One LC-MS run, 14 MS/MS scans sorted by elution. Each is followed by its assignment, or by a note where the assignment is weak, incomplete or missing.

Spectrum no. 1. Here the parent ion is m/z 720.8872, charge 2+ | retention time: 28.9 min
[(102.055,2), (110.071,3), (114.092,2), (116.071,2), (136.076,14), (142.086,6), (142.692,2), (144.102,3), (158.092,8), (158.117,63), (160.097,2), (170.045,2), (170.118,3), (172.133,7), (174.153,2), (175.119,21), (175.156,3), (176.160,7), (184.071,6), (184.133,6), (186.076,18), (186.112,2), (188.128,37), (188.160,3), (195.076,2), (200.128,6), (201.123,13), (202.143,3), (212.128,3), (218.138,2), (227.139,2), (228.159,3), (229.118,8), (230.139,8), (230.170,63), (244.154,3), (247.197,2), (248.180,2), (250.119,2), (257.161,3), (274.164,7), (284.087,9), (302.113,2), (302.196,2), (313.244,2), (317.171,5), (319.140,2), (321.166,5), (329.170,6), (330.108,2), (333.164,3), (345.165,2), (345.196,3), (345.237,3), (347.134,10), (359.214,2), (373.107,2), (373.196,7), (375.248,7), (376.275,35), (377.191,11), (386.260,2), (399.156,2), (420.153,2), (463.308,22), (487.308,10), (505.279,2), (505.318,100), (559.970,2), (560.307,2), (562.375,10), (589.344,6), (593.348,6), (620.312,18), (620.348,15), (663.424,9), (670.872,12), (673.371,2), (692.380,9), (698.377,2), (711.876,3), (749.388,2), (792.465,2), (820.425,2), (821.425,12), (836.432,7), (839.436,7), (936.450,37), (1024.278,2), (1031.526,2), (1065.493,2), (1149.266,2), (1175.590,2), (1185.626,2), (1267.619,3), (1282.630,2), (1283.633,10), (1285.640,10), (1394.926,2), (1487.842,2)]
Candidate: [+229.1629]-YK[+100.0160]AEDEK[+229.1629] (90%)
Protein match: Heat shock cognate 71 kDa protein (Hspa8, P63017)
Assignments:
102.055  immonium E
136.076  immonium Y
230.170  intact tag
376.275  y1
487.308  y2-H2O
505.318  y2
593.348  a2
620.348  y3
692.380  b3
711.876  p-H2O++
749.388  y4
820.425  y5
821.425  b4
936.450  b5
1065.493  b6

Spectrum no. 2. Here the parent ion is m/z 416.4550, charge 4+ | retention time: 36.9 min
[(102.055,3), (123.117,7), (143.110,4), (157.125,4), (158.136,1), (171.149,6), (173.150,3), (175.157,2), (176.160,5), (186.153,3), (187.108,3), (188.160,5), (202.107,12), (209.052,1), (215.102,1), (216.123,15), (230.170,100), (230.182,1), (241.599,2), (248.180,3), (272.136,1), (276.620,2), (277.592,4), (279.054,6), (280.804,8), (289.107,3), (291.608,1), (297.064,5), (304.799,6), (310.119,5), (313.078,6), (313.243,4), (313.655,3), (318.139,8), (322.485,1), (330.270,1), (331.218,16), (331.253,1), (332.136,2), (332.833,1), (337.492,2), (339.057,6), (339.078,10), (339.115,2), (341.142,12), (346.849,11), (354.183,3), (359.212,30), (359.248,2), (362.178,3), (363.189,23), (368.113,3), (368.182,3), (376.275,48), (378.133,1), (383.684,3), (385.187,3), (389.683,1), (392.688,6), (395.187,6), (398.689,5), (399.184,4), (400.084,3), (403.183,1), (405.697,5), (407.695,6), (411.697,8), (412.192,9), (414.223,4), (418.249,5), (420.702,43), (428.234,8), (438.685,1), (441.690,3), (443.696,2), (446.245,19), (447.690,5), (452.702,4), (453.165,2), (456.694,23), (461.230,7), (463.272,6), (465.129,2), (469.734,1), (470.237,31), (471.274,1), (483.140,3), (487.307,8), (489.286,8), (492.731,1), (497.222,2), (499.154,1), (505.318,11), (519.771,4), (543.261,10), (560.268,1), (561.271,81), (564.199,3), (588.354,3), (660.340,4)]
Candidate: [+229.1629]-ESDVVDVM[+15.9949]EK[+229.1629] + a calcium ion in place of two protons (+37.947 Da) (site open) (90%)
Protein match: Sorbin and SH3 domain-containing protein 2 (Sorbs2, Q3UTJ2)
Assignments:
102.055  immonium E
230.170  intact tag
272.136  y2++
331.218  a1
359.212  b1
359.248  y1-NH3
363.189  y4-CH4SO++
376.275  y1
395.187  y4++
418.249  a2
420.702  y5-CH4SO++
428.234  b2-H2O
443.696  y5-H2O++
446.245  b2
452.702  y5++
543.261  y2
561.271  b3
660.340  b4

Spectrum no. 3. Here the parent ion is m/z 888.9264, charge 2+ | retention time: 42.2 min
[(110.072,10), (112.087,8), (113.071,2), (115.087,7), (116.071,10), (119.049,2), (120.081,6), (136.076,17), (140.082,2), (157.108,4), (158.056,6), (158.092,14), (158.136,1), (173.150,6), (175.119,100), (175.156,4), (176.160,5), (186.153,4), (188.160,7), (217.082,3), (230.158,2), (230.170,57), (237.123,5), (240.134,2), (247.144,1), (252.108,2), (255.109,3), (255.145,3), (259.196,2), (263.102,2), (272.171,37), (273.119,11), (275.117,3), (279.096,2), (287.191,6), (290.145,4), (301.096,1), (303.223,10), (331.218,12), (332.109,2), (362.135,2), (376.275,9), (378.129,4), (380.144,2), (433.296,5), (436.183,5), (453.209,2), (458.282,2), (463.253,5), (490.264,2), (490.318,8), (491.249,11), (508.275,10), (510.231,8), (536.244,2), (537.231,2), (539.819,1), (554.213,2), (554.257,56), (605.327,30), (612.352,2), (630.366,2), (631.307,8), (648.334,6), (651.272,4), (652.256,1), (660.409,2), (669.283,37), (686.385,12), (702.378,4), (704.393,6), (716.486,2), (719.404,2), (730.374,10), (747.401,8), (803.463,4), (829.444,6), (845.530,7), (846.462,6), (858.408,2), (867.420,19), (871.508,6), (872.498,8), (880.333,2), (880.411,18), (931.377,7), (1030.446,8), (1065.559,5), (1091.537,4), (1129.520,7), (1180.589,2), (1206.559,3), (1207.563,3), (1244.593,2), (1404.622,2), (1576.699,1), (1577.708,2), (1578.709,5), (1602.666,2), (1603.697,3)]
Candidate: [+229.1629]-TC[+57.0215]R[+0.9840]VVFDDTYDR (85%)
Protein match: Carbonic anhydrase 3 (Ca3, P16015)
Assignments:
112.087  immonium R-NH3
120.081  immonium F
136.076  immonium Y
157.108  y1-H2O
158.092  y1-NH3
175.119  y1
217.082  DT internal
230.170  intact tag
247.144  VF internal
263.102  FD internal
273.119  y2-NH3
279.096  YD internal
290.145  y2
303.223  a1
331.218  b1
332.109  DDT internal
362.135  DTY-H2O internal
378.129  FDD internal
380.144  DTY internal
436.183  y3-NH3
453.209  y3
463.253  a2
491.249  b2
536.244  y4-H2O
537.231  y4-NH3
554.257  y4
631.307  b3-NH3
648.334  b3
651.272  y5-H2O
652.256  y5-NH3
669.283  y5
719.404  a4
730.374  b4-NH3
747.401  b4
829.444  b5-NH3
846.462  b5
880.411  p-NH3++
931.377  y7
1030.446  y8
1091.537  b7-NH3
1129.520  y9
1206.559  b8-NH3
1207.563  b8-NH3 M+1

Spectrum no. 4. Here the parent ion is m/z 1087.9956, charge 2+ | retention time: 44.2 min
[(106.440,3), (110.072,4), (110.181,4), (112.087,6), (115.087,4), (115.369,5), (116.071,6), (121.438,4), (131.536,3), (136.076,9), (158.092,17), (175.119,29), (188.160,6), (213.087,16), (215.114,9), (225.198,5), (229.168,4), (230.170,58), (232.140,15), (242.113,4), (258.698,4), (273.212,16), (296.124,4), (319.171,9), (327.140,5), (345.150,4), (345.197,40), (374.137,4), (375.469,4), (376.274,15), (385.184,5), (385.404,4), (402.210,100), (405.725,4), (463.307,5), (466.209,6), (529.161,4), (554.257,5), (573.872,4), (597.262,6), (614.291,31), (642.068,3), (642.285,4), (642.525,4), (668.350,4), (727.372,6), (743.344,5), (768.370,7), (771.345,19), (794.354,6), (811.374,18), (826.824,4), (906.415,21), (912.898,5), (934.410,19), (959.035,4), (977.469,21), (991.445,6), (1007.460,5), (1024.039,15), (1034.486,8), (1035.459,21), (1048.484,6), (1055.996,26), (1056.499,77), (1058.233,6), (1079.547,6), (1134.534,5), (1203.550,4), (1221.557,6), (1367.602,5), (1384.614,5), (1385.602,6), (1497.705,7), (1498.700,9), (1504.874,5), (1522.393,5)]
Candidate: [+229.1629]-DNGD[-18.0106]GTYTVSYLPDM[+15.9949]SGR (70%); [+229.1629]-DNGDGT[-18.0106]YTVSYLPDM[+15.9949]SGR (10%)
Same sequence; the site is what is uncertain.
Assignments (top candidate):
112.087  immonium R-NH3
136.076  immonium Y
158.092  y1-NH3
175.119  y1
215.114  y2-NH3
230.170  intact tag
232.140  y2
319.171  y3
345.197  b1
402.210  y4-CH4SO
466.209  y4
614.291  y6-CH4SO
727.372  y7-CH4SO
771.345  b6
906.415  a7
934.410  b7
977.469  y9-CH4SO
1007.460  a8
1035.459  b8
1055.996  p-CH4SO++
1134.534  b9
1203.550  b10-H2O
1221.557  b10
1367.602  b11-NH3
1384.614  b11
1497.705  b12
1498.700  b12 M+1

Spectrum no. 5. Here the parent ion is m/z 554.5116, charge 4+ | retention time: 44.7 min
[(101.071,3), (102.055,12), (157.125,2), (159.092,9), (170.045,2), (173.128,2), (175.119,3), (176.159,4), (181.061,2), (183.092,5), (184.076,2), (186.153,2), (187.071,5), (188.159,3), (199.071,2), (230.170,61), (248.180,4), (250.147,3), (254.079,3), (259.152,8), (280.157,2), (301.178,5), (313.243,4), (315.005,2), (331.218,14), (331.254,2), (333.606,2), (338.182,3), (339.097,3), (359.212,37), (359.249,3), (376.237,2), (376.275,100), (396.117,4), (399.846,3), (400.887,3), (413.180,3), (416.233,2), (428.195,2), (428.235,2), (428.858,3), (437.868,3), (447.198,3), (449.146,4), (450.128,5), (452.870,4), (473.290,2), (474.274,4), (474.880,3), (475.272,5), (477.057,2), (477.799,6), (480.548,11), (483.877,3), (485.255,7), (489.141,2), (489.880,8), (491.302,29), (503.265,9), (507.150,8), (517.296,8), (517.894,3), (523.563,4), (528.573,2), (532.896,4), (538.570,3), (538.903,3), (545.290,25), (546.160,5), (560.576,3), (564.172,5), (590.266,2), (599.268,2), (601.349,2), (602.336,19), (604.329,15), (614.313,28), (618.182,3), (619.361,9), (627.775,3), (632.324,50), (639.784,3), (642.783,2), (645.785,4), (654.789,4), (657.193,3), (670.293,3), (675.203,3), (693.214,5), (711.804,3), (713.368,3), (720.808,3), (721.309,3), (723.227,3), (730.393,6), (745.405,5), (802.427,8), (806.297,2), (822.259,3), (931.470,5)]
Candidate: [+229.1629]-EWSLGESPAGGEEQDK[+229.1629] and a calcium ion in place of two protons (+37.947 Da), position not fixed by the fragments (90%)
Protein match: Myosin-binding protein C, slow-type (Mybpc1, A0A571BEN1)
Assignments:
101.071  immonium Q
102.055  immonium E
159.092  immonium W
187.071  GE internal
230.170  intact tag
301.178  y3-H2O++
331.218  a1
359.212  b1
359.249  y1-NH3
376.275  y1
450.128  PAGGE[+37.9469] internal
473.290  y2-H2O
474.274  y2-NH3
491.302  y2
517.296  a2
545.290  b2
590.266  y9-H2O++
599.268  y9++
601.349  y3-H2O
602.336  y3-NH3
604.329  a3
614.313  b3-H2O
619.361  y3
632.324  b3
642.783  y10++
730.393  y4-H2O
745.405  b4
802.427  b5
931.470  b6

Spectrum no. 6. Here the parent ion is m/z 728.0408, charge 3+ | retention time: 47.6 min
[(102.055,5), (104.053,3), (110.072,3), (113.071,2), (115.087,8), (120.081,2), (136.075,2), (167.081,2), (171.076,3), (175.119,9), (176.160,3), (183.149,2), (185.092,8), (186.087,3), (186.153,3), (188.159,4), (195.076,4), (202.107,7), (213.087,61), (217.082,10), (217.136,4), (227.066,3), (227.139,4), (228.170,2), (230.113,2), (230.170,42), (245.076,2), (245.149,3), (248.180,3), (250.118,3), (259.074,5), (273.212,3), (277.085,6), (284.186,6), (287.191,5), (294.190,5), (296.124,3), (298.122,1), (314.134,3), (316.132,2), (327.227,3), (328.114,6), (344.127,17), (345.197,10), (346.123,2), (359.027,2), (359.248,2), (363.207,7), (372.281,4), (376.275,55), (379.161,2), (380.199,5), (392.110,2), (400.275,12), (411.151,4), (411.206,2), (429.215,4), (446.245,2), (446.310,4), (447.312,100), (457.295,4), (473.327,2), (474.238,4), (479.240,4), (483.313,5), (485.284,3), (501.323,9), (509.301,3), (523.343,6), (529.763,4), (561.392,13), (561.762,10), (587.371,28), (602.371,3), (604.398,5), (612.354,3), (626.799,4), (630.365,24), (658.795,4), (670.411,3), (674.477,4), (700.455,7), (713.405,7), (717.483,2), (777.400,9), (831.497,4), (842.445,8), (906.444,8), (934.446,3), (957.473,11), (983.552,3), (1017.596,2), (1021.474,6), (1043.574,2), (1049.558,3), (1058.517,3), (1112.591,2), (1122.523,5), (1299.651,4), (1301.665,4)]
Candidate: [+229.1629]-GLTEM[+15.9949]EDTPDMLRAK[+229.1629] selected as M+1 (90%)
Assignments:
102.055  immonium E
104.053  immonium M
230.170  intact tag
287.191  b1
296.124  DTP-H2O internal
314.134  DTP internal
328.114  EDT-H2O internal
344.127  PDM internal
346.123  EDT internal
359.248  y1-NH3
372.281  a2
376.275  y1
392.110  M[+15.9949]ED internal
400.275  b2
447.312  y2
473.327  a3
483.313  b3-H2O
501.323  b3
602.371  a4
612.354  b4-H2O
630.365  b4
713.405  b5-CH4SO
777.400  b5
842.445  b6-CH4SO
906.444  b6
957.473  b7-CH4SO
1021.474  b7
1058.517  b8-CH4SO
1122.523  b8

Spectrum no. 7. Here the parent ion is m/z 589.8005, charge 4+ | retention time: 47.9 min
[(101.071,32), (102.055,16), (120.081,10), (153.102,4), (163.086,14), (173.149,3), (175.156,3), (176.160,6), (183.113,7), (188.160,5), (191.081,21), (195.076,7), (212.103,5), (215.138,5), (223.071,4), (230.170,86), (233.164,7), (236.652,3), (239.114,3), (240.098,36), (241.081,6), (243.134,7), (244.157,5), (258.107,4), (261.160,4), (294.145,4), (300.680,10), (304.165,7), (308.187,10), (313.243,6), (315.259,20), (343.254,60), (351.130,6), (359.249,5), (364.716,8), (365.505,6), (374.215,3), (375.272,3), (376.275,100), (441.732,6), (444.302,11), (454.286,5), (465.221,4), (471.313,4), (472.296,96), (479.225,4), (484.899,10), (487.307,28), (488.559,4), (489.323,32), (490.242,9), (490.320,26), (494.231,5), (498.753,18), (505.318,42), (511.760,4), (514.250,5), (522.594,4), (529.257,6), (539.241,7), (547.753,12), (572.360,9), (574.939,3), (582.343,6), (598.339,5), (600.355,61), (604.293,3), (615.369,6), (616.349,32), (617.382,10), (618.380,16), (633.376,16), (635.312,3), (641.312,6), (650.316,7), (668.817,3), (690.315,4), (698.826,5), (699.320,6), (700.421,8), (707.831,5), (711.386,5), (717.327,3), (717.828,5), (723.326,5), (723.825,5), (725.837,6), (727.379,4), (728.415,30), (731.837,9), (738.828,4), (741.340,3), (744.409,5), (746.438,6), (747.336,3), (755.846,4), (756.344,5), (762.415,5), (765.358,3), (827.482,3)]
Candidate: [+229.1629]-LEQQVDDLEGSLEQEK[+229.1629] + a potassium ion in place of a proton (+37.956 Da) (site open) (90%)
Assignments:
101.071  immonium Q
102.055  immonium E
215.138  LE-CO internal
230.170  intact tag
240.098  EQ-H2O internal
243.134  LE internal
244.157  y2-H2O++
258.107  EQ internal
308.187  y3-H2O++
315.259  a1
343.254  b1
359.249  y1-NH3
376.275  y1
444.302  a2
454.286  b2-H2O
472.296  b2
487.307  y2-H2O
505.318  y2
572.360  a3
582.343  b3-H2O
600.355  b3
615.369  y3-H2O
616.349  y3-NH3
633.376  y3
641.312  y9-H2O++
698.826  y10-H2O++
699.320  y10-NH3++
700.421  a4
707.831  y10++
711.386  b4-NH3
728.415  b4
744.409  y4-H2O
756.344  y11-H2O++
762.415  y4
827.482  b5

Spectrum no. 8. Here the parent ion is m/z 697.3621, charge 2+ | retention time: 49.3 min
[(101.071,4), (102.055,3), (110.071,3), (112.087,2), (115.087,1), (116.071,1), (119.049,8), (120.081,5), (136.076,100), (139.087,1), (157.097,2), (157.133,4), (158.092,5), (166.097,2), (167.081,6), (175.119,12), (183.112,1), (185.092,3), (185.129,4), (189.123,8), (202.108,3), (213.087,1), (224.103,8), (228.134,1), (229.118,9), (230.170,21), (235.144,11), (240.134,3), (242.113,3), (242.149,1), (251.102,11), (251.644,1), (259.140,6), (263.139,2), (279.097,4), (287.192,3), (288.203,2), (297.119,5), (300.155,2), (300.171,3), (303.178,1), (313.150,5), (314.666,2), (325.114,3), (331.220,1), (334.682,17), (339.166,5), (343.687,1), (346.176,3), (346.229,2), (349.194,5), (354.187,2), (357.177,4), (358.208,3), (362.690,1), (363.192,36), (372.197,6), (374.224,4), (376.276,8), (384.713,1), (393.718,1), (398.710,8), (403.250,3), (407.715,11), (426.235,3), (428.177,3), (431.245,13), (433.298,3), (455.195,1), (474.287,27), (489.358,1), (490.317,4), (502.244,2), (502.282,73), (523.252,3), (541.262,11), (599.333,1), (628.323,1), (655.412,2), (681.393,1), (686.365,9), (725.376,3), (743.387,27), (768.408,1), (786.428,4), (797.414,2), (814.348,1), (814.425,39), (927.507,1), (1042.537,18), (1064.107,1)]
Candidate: [+229.1629]-GSGAPSGALDYVA (99%)
Protein match: Alpha-actinin-3 (Actn3, O88990)
Assignments:
136.076  immonium Y
157.097  PS-CO internal
157.133  AL-CO internal
167.081  PS-H2O internal
185.092  PS internal
185.129  AL internal
189.123  y2
224.103  PSG-H2O internal
229.118  LD internal
230.170  intact tag
235.144  YV-CO internal
242.113  PSG internal
242.149  GAL internal
251.102  DY-CO internal
263.139  YV internal
279.097  DY internal
287.192  b1
300.155  ALD internal
313.150  SGAP internal
346.229  a2
357.177  GALD internal
374.224  b2
403.250  a3
426.235  PSGAL internal
431.245  b3
474.287  a4
502.282  b4
541.262  PSGALD internal
599.333  b5
686.365  b6
725.376  b7-H2O
743.387  b7
786.428  a8
814.425  b8
927.507  b9
1042.537  b10

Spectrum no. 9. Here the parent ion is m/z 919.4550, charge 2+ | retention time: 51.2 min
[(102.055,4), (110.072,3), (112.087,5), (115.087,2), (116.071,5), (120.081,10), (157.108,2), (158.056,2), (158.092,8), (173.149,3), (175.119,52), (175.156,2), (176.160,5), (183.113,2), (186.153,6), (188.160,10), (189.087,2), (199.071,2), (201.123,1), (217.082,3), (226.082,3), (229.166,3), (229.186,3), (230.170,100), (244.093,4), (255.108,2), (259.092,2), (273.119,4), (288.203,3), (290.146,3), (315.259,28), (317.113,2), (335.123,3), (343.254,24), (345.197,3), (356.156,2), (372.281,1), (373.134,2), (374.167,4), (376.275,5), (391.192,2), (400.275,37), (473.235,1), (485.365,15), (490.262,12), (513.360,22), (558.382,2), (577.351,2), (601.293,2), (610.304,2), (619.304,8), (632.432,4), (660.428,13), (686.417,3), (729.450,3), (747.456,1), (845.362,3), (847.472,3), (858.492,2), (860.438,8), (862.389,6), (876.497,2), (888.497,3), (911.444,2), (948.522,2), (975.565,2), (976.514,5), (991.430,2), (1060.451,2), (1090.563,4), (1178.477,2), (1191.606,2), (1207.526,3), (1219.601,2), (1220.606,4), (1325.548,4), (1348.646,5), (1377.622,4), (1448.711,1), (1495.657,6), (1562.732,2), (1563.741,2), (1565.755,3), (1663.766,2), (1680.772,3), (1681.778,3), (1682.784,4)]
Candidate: [+229.1629]-IGLFYMDNDLITR with a calcium ion in place of two protons (+37.947 Da) (unlocalised) (90%)
Protein match: 26S proteasome non-ATPase regulatory subunit 6 (Psmd6, Q99JI4)
Assignments:
112.087  immonium R-NH3
120.081  immonium F
157.108  y1-H2O
158.092  y1-NH3
175.119  y1
230.170  intact tag
315.259  a1
343.254  b1
372.281  a2
400.275  b2
485.365  a3
513.360  b3
632.432  a4
660.428  b4
1178.477  y9
1325.548  y10
1495.657  y12
1562.732  b11
1563.741  b11 M+1

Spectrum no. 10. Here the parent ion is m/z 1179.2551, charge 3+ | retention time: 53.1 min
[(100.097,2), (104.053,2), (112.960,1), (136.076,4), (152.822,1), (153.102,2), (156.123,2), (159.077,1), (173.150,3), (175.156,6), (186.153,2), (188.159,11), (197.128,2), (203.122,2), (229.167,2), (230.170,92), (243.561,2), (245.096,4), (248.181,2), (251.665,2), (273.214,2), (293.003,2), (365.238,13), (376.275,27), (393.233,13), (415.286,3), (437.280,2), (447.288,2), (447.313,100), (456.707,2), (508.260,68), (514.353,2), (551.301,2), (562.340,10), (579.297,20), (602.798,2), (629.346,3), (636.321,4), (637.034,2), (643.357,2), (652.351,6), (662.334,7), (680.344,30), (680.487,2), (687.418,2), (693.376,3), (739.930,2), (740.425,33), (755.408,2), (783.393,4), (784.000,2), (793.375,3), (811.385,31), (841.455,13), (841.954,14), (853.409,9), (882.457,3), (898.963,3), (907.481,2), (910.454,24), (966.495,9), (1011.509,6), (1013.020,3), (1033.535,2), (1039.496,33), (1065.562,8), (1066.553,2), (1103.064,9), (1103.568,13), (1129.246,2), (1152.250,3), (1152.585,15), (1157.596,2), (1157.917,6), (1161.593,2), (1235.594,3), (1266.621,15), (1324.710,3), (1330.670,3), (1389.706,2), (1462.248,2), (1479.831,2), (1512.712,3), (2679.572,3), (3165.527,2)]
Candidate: [+229.1629]-YDATMVEINPM[+15.9949]VEDSDGK[+229.1629]VLC[+57.0215]MDAK[+229.1629] selected as M+1 (85%); [+229.1629]-YDATMVEINP[+15.9949]MVEDSDGK[+229.1629]VLC[+57.0215]MDAK[+229.1629] selected as M+1 (15%)
Same sequence; the site is what is uncertain.
Protein match: Succinate--CoA ligase [ADP-forming] subunit beta, mitochondrial (Sucla2, Q9Z2I9)
Assignments (top candidate):
104.053  immonium M
136.076  immonium Y
230.170  intact tag
245.096  PM[+15.9949] internal
365.238  a1
376.275  y1
393.233  b1
415.286  GK[+229.1629] internal
447.313  y2
508.260  b2
514.353  GK[+229.1629]V internal
551.301  a3
562.340  y3
579.297  b3
652.351  a4
662.334  b4-H2O
680.344  b4
693.376  y4
740.425  y9++
783.393  a5
793.375  b5-H2O
811.385  b5
841.455  y11++
841.954  y11++ M+1
853.409  y5
882.457  a6
898.963  y12++
910.454  b6
966.495  y6
1013.020  y14++
1039.496  b7
1065.562  y7
1152.585  b8
1235.594  b18++
1266.621  b9
1479.831  y9

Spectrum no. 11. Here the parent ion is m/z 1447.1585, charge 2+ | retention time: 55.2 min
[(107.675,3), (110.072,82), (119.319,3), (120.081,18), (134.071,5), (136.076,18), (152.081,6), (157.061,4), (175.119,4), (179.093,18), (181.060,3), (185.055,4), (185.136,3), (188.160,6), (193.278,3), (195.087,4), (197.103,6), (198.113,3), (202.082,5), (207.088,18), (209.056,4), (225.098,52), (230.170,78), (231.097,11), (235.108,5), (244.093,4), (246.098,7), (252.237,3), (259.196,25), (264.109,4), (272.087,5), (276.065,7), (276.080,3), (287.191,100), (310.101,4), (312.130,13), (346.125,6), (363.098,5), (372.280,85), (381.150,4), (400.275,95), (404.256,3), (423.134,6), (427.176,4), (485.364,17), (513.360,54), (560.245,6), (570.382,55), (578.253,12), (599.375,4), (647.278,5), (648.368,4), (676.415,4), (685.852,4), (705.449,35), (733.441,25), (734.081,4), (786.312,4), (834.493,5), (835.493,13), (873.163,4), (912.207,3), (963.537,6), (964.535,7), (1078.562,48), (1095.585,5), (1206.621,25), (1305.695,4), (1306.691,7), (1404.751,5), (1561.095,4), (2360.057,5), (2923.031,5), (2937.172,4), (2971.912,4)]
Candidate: [+229.1629]-GILGYTEDQVVSC[+57.0215]DFNSNSHSSTF (99%)
Assignments:
110.072  immonium H
120.081  immonium F
136.076  immonium Y
197.103  SH-CO internal
202.082  NS internal
207.088  SH-H2O internal
225.098  SH internal
230.170  intact tag
231.097  TE internal
244.093  DQ internal
259.196  a1
276.065  C[+57.0215]D internal
287.191  b1
312.130  SHS internal
346.125  TED internal
363.098  SC[+57.0215]D internal
372.280  a2
400.275  b2
423.134  C[+57.0215]DF internal
485.364  a3
513.360  b3
560.245  y5-H2O
570.382  b4
578.253  y5
647.278  y6-H2O
705.449  a5
733.441  b5
786.312  y14-NH3++
834.493  b6
963.537  b7
964.535  b7 M+1
1078.562  b8
1206.621  b9
1305.695  b10
1404.751  b11

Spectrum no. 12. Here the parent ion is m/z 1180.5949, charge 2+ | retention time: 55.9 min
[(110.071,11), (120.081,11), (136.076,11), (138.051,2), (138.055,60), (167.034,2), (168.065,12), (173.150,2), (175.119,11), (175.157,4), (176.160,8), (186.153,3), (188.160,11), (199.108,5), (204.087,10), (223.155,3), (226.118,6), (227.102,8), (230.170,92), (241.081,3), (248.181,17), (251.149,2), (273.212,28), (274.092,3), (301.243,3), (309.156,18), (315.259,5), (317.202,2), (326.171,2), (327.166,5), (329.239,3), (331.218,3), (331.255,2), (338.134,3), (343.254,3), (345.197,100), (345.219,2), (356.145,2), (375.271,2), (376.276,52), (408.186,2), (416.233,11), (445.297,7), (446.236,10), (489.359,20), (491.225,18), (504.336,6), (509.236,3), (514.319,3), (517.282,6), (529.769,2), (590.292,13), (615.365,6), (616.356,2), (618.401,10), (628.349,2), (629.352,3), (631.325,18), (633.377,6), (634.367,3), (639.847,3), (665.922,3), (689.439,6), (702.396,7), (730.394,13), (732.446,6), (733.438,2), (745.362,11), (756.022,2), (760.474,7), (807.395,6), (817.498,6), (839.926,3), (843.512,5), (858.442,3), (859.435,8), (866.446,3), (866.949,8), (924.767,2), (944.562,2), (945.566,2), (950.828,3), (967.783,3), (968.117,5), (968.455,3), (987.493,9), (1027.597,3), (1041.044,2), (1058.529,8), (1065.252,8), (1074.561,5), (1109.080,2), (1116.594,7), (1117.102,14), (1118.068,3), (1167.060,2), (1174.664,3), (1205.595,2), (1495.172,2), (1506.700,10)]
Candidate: [+229.1629]-N[+0.9840]ATNVEQSFM[+15.9949]TMAAEIK[+229.1629] (65%); [+229.1629]-N[+0.9840]ATNVEQSFMTM[+15.9949]AAEIK[+229.1629] (30%)
Same sequence; the site is what is uncertain.
Protein match: Ras-related protein Rab-1A (Rab1a, P62821)
Assignments (top candidate):
120.081  immonium F
230.170  intact tag
317.202  a1
345.197  b1
376.276  y1
416.233  b2
489.359  y2
517.282  b3
618.401  y3
631.325  b4
689.439  y4
702.396  a5
730.394  b5
760.474  y5
807.395  y12-NH3++
859.435  b6
987.493  b7

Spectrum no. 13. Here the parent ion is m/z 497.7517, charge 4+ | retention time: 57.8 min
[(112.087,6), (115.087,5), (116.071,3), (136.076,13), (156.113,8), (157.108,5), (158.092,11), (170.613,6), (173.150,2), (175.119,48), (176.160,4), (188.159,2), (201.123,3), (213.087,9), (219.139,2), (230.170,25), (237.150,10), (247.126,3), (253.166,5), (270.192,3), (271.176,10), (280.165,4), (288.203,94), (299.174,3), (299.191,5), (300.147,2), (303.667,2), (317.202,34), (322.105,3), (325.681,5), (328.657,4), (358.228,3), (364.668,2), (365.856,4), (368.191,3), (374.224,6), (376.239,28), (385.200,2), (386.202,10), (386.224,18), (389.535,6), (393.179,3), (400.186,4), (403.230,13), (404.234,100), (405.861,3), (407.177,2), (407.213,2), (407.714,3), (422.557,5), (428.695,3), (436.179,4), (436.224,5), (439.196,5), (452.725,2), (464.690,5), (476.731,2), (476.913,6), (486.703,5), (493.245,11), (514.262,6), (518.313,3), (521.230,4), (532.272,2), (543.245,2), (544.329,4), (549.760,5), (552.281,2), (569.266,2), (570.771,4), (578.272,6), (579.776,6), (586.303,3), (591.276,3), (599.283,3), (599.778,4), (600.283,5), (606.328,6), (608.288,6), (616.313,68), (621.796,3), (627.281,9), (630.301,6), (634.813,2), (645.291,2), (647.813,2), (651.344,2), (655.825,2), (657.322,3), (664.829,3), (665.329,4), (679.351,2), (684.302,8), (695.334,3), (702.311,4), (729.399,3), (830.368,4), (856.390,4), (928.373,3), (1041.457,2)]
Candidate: unidentified

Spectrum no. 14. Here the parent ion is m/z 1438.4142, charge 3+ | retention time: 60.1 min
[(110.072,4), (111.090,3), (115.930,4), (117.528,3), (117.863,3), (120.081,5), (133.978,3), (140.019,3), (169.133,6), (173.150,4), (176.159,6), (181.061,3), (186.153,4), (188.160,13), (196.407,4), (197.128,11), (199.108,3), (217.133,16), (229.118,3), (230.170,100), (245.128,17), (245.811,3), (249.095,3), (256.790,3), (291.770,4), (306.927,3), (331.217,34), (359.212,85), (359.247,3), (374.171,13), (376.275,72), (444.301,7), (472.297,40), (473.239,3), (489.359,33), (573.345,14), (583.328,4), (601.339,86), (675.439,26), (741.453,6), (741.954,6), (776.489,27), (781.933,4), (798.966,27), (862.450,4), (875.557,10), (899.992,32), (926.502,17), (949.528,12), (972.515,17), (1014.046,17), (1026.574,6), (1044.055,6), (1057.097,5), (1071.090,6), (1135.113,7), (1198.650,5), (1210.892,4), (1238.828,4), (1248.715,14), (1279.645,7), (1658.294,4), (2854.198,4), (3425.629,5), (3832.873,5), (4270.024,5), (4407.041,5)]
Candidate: [+229.1629]-ELEPVEVVK[+229.1629]DSDVELEC[+57.0215]EVM[+15.9949]GTTPFEVTWLK[+229.1629] selected as M+2 (99%)
Protein match: Titin (Ttn, A2ASS6)
Assignments:
120.081  immonium F
169.133  PV-CO internal
197.128  PV internal
199.108  TP internal
217.133  PF-CO internal
229.118  VE internal
230.170  intact tag
245.128  PF internal
331.217  a1
359.212  b1
359.247  y1-NH3
374.171  PFE internal
376.275  y1
444.301  a2
472.297  b2
473.239  PFEV internal
489.359  y2
573.345  a3
583.328  b3-H2O
601.339  b3
675.439  y3
741.453  b9++
741.954  b9++ M+1
776.489  y4
798.966  b10++
875.557  y5
899.992  b12++
926.502  b6
949.528  b13++
1014.046  b14++
1135.113  b16++
1248.715  y8
1279.645  b18++

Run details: Material from Mus musculus was analysed. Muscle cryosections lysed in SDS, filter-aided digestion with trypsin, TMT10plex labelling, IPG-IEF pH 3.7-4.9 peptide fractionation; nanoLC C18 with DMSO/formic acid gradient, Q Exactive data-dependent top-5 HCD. Conditions of this sample: strain: C57BL/6 background; material: tibialis anterior muscle; health: mixed: healthy and Duchenne muscular dystrophy models; time: 16 weeks of age; multiplexed genotypes: wild type, mdx, mdx52 (3 mice each); fraction: IEF fraction 12. Digestion of the proteins employed trypsin. Instrument: Q Exactive (fragmentation by HCD).